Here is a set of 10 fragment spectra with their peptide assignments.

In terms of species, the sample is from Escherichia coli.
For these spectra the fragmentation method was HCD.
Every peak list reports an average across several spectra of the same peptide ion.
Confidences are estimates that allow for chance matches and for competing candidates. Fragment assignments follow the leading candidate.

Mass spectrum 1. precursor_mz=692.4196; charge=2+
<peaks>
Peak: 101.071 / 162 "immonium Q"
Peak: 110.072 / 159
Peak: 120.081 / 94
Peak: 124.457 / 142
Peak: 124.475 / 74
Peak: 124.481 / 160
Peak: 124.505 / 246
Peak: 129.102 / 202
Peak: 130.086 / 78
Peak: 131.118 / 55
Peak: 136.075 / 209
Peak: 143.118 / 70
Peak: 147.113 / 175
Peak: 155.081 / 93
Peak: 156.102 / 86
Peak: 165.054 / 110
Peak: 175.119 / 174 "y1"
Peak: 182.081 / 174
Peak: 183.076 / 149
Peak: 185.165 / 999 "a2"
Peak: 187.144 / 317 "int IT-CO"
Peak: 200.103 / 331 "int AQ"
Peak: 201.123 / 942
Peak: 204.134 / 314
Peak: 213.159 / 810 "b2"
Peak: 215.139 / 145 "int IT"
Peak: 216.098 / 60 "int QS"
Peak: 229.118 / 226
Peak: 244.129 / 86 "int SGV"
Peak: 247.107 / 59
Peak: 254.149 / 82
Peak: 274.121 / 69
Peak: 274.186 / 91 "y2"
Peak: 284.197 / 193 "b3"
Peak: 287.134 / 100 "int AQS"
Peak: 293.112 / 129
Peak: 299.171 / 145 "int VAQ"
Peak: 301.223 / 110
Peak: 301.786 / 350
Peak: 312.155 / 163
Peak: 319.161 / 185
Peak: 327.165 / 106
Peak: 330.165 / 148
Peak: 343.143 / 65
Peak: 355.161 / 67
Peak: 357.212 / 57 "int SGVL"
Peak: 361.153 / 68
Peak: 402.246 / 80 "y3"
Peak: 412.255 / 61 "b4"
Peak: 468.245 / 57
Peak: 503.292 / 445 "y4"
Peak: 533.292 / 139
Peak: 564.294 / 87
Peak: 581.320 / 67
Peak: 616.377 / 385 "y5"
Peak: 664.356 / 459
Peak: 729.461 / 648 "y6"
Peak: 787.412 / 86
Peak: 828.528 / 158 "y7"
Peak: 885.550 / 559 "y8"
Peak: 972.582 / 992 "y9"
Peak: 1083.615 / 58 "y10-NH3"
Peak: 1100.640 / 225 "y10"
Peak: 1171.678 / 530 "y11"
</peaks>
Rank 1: LVAQSGVLITQVR (prob. 0.99)
Elemental formula: C61H110N18O18 | Explained intensity: 56%

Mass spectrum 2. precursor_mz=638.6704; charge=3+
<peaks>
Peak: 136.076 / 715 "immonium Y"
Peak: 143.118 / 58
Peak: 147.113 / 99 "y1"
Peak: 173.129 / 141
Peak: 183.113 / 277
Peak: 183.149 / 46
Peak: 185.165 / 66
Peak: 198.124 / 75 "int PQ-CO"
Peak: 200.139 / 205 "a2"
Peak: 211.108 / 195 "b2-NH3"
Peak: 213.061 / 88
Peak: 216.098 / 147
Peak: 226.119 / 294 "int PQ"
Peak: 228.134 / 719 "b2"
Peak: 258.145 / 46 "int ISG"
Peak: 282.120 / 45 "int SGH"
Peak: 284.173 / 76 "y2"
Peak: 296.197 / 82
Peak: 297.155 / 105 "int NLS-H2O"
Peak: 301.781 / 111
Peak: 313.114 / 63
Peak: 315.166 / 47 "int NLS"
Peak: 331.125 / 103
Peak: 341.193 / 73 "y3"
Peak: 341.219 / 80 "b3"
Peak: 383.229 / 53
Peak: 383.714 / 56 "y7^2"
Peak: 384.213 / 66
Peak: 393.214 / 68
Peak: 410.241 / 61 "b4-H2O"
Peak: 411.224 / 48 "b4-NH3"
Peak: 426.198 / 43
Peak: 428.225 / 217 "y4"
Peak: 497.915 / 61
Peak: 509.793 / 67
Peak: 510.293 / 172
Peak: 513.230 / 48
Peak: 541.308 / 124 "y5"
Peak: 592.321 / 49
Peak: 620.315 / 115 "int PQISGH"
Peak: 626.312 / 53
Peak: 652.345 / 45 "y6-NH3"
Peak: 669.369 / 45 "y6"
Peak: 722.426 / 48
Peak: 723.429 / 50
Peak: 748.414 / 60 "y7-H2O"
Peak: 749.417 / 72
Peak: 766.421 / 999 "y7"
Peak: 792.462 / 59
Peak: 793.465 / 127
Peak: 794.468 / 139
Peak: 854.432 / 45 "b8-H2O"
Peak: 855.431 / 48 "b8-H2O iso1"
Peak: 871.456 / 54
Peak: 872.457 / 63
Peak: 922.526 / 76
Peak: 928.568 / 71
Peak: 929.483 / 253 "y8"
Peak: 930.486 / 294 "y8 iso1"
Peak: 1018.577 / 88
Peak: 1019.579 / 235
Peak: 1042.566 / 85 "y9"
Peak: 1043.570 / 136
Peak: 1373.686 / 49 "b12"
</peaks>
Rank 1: LNLSLDSQ(+0.98)LYPQISGHK (prob. 0.90); or LN(+0.98)LSLDSQLYPQISGHK (prob. 0.10)
Elemental formula: C85H136N22O28 | Explained intensity: 63%

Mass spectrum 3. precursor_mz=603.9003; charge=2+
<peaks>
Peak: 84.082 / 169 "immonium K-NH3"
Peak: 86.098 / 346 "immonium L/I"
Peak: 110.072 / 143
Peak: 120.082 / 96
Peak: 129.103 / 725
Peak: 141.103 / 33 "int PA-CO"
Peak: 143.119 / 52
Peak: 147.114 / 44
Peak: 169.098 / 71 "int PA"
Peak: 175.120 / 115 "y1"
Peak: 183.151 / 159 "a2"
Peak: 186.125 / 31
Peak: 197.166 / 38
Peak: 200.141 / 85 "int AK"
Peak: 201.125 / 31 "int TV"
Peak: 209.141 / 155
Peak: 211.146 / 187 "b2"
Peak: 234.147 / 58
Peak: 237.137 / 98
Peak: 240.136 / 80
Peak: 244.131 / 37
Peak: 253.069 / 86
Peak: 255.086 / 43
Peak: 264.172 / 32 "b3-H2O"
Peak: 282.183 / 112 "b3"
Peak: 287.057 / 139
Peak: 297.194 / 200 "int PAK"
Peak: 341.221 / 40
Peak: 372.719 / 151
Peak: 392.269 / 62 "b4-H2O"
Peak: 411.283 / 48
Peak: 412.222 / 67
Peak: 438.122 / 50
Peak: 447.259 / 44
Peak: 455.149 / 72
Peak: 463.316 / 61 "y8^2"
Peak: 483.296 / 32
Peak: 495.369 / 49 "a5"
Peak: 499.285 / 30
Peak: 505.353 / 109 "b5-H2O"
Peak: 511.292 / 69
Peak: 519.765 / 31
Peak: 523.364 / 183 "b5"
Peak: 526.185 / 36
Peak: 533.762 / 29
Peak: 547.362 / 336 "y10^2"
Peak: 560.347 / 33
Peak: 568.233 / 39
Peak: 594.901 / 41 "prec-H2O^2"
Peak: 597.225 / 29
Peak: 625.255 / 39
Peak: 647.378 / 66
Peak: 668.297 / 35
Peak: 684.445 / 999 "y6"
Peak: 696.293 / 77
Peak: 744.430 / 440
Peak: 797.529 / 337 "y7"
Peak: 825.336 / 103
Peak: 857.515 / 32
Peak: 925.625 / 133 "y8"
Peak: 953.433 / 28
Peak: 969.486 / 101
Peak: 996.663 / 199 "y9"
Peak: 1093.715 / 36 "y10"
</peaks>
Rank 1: LPAKLPITVVR (prob. 0.99)
Elemental formula: C57H103N15O13 | Explained intensity: 54%

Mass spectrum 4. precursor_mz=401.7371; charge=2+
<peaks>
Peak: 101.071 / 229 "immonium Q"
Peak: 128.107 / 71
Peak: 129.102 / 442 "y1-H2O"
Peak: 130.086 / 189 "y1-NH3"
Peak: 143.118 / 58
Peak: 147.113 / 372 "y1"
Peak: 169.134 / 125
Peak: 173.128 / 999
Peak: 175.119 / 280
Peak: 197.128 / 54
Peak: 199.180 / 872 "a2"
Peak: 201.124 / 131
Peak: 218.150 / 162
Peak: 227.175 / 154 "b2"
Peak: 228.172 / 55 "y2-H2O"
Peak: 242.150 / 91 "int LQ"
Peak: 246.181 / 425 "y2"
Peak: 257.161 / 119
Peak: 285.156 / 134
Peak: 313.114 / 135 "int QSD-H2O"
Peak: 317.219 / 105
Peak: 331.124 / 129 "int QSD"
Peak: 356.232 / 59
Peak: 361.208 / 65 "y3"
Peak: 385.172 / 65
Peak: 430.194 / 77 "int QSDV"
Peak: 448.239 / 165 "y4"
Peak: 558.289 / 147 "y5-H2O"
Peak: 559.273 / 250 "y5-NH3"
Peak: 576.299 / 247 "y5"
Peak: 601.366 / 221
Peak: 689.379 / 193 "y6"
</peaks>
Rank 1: LLQSDVK (prob. 0.99)
Elemental formula: C35H63N9O12 | Explained intensity: 62%

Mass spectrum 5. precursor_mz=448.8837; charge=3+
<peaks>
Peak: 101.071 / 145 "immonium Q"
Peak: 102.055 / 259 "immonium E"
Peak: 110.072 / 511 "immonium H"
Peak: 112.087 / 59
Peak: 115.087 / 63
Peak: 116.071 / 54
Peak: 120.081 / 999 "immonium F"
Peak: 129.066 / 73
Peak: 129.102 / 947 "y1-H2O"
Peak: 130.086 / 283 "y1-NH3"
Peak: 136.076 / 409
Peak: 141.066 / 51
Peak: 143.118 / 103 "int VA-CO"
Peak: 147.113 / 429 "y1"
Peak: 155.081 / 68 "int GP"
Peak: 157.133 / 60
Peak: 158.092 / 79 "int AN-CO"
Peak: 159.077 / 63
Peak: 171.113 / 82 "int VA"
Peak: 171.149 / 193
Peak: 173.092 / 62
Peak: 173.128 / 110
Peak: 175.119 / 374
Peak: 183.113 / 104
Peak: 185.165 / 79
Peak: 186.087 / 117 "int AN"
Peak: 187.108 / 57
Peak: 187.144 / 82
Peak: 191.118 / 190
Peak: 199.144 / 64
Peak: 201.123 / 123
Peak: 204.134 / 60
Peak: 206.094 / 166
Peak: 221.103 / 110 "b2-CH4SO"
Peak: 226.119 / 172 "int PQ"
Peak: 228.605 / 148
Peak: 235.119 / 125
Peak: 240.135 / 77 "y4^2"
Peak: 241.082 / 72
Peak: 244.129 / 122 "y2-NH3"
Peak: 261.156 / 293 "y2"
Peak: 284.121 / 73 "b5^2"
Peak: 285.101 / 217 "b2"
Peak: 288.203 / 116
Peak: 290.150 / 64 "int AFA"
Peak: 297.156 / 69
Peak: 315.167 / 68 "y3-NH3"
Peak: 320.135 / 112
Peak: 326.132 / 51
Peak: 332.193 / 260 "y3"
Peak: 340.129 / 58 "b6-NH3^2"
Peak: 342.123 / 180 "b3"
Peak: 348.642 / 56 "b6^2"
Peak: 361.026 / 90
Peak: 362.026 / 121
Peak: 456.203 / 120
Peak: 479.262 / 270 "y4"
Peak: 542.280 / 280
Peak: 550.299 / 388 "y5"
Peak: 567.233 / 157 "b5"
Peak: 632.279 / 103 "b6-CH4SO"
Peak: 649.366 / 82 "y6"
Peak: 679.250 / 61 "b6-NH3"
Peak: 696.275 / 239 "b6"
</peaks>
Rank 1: M(+15.99)HGPQEVAFANK (prob. 0.99)
Elemental formula: C58H89N17O18S | Explained intensity: 65%

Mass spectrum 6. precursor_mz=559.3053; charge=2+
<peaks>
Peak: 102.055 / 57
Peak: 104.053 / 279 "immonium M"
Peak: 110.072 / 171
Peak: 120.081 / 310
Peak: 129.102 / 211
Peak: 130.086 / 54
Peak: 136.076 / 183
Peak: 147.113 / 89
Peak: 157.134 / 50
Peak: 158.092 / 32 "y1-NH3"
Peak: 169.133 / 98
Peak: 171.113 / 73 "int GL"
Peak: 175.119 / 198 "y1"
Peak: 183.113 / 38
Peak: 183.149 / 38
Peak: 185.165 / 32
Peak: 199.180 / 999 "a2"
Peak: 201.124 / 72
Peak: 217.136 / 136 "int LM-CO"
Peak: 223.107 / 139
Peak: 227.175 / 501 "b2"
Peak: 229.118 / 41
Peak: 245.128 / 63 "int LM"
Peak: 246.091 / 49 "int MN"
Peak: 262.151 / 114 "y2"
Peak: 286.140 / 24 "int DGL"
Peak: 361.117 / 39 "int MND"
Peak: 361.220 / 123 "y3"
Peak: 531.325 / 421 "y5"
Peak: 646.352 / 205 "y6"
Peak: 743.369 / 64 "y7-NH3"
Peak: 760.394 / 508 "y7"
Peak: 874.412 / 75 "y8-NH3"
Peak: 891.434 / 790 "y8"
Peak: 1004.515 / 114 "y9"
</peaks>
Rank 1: LLMNDGLVSR (prob. 0.99)
Elemental formula: C47H84N14O15S | Explained intensity: 75%

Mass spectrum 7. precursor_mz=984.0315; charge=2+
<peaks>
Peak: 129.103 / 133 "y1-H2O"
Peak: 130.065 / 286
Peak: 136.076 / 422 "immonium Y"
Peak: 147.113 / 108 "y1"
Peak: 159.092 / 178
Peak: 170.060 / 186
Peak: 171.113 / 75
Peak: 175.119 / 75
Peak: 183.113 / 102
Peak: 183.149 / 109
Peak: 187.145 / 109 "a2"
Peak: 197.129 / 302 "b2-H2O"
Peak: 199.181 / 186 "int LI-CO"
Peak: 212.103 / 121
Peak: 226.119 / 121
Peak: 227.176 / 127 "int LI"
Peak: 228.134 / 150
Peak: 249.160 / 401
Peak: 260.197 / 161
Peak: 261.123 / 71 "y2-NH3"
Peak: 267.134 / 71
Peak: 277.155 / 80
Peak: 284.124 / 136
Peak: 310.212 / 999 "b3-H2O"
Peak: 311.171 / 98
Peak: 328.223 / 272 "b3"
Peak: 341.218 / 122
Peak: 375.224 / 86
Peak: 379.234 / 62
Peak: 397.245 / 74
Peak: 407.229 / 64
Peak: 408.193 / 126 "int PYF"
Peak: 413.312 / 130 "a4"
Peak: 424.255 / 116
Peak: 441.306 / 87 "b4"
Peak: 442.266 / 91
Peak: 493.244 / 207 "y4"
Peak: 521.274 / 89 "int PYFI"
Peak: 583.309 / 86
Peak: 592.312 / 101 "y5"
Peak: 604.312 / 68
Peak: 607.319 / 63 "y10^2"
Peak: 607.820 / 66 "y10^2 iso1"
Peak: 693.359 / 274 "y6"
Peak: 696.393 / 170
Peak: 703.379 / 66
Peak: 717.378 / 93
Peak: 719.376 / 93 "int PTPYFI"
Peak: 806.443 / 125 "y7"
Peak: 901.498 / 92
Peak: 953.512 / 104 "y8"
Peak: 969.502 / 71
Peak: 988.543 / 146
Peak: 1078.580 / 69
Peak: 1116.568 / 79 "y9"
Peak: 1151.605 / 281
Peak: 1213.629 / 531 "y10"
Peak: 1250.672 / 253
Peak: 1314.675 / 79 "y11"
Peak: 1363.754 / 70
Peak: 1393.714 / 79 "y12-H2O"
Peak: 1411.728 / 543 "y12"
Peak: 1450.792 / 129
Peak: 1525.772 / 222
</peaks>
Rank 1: LTLIN(+0.98)PTPYFITVTNMK (prob. 0.99)
Elemental formula: C92H147N19O26S | Explained intensity: 54%

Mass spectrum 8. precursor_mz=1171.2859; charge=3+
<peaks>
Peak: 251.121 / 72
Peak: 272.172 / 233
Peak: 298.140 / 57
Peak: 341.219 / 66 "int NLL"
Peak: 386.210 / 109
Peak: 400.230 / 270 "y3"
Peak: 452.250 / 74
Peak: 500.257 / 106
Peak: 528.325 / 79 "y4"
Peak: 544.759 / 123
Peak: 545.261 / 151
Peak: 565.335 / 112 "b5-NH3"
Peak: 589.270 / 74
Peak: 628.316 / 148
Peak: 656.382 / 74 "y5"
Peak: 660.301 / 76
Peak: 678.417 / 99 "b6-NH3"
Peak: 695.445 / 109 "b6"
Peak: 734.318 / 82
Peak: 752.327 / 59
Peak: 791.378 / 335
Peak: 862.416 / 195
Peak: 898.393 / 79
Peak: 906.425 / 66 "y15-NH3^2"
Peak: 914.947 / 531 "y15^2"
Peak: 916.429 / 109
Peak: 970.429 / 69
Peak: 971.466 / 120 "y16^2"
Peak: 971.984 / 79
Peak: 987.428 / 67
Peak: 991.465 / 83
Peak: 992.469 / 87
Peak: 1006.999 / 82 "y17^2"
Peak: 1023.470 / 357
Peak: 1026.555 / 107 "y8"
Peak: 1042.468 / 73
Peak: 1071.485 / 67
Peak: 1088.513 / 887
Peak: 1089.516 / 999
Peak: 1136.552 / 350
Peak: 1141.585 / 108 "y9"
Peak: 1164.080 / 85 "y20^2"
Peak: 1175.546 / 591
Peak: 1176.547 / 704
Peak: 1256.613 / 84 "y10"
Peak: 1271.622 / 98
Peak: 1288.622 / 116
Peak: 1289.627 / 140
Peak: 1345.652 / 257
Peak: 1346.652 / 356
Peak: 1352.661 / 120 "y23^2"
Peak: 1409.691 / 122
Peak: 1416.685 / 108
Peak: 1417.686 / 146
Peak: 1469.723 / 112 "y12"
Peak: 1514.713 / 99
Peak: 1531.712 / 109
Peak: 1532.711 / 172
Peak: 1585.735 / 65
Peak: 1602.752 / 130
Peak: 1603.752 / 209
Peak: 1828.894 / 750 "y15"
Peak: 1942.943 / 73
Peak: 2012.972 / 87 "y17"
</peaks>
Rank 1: LLIQNLLYDVSQVAIPFDNVDDEQIQKPQR (prob. 0.90)
Elemental formula: C157H251N41O50 | Explained intensity: 26%

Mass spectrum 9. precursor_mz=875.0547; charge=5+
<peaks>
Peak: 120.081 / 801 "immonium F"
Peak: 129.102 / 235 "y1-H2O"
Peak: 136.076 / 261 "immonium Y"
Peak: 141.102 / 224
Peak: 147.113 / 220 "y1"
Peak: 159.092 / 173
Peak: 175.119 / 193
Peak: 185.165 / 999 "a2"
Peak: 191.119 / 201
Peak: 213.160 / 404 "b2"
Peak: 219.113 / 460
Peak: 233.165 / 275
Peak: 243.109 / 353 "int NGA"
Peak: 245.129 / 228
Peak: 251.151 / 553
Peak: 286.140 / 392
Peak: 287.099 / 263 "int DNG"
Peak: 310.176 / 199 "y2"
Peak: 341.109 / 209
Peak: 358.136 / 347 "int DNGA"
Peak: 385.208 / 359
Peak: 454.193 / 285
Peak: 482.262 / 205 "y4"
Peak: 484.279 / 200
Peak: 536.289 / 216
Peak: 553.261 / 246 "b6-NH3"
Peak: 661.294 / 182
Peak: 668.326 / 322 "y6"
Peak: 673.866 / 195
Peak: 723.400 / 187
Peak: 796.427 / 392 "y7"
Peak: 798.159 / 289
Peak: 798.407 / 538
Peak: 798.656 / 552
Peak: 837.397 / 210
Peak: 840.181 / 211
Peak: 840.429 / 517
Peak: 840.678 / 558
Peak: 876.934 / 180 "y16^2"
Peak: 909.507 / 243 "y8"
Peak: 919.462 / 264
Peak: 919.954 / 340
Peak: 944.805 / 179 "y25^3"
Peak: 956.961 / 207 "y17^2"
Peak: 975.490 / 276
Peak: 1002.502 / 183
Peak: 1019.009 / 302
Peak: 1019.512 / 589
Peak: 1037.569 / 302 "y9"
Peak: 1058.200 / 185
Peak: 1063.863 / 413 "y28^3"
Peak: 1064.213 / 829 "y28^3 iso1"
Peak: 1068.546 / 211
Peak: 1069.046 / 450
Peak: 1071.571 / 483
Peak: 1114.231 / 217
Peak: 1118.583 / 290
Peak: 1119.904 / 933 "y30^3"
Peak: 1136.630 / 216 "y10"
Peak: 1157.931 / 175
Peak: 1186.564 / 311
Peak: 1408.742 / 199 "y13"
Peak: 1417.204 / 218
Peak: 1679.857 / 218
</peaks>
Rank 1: LVDNGAIAFIPAPFLHAVRDELVC(+57.02)SQENGTVQIKGETAYK (prob. 0.90)
Elemental formula: C195H308N52O60S | Explained intensity: 42%

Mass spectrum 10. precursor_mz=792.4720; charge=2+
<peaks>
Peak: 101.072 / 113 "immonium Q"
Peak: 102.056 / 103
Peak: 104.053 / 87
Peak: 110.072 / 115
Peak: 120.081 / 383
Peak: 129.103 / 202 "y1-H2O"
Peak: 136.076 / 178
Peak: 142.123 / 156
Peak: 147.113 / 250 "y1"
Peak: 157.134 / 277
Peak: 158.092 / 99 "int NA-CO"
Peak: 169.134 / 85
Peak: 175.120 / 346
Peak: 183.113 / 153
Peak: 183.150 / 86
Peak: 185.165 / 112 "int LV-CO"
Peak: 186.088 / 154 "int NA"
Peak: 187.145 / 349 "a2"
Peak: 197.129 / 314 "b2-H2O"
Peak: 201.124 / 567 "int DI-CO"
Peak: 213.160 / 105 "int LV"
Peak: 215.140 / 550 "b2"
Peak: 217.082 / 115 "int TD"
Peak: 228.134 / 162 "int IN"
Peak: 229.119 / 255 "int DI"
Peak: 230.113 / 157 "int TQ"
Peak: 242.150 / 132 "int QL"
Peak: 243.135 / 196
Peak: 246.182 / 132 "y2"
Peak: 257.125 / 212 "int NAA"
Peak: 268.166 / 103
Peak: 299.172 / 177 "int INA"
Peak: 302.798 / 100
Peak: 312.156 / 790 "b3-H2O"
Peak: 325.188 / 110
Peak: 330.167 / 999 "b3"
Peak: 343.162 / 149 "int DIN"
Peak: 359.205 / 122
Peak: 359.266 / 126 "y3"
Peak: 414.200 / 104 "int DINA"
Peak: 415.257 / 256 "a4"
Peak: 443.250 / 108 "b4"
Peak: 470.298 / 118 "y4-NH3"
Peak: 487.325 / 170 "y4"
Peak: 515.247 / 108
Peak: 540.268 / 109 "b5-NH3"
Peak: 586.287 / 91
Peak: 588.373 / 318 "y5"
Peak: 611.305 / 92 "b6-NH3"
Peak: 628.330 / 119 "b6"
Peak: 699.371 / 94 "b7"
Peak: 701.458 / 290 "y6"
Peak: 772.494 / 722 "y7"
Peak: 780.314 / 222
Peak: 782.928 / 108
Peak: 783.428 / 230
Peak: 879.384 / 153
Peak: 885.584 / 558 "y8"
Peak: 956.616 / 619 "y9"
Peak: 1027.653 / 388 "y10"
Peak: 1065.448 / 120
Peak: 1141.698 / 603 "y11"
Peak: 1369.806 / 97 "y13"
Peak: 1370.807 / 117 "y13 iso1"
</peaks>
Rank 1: LTDINAAIALTQLVK (prob. 0.99)
Elemental formula: C71H126N18O22 | Explained intensity: 75%